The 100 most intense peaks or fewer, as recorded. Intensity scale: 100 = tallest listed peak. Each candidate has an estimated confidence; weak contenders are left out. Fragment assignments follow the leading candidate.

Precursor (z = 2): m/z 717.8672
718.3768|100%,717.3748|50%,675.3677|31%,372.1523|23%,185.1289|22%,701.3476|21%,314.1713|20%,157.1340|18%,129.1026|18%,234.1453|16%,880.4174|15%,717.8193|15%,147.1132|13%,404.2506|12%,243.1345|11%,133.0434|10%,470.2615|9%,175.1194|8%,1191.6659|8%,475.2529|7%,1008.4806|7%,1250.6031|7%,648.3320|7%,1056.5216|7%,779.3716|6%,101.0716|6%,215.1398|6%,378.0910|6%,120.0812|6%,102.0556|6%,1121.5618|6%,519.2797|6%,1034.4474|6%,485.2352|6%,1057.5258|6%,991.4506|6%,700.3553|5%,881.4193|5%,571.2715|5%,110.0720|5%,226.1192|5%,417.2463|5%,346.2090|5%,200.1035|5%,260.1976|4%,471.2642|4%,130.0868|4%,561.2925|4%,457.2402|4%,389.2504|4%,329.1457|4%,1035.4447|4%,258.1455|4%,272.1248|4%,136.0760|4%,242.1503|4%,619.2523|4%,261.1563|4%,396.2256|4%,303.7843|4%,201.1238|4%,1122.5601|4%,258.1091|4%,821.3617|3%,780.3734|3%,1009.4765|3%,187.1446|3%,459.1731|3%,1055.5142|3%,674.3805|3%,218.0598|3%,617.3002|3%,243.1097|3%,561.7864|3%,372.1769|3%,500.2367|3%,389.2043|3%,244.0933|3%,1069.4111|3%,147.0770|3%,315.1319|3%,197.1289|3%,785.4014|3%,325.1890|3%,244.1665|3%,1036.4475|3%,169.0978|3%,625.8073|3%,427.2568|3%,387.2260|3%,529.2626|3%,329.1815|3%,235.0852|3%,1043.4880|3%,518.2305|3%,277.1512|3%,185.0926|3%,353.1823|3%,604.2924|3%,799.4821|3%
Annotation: 147.1132 (y1), 261.1563 (y2), 389.2504 (y3), 648.3320 (y6), 779.3716 (y7), 880.4174 (y8), 1008.4806 (y9), 1121.5618 (y10), 1250.6031 (y11), 625.8073 (y11++), 185.1289 (b2), 314.1713 (b3), 427.2568 (b4), 129.1026 (y1-H2O), 130.0868 (y1-NH3), 991.4506 (y9-NH3), 157.1340 (a2), 101.0716 (immonium Q), 102.0556 (immonium E), 780.3734 (y7 iso1), 881.4193 (y8 iso1), 1009.4765 (y9 iso1), 1122.5601 (y10 iso1)
Candidates:
1. ALELQTMSGDKNK (confidence 99%)
Explained intensity: 25%; Backbone bonds with an ion: 9 of 12; Protein match: Major antigen-like (LOC116302482, A0A6P8ILJ0); Location: 2466-2478; Observed mass: 1433.720 Da

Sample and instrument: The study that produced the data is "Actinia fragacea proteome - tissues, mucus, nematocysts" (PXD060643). Source organism: Actinia fragacea. Sample details: extract: SDT buffer protein extract, trypsin digest. Cleaved with trypsin. How were the spectra acquired? On Q Exactive HF, using HCD.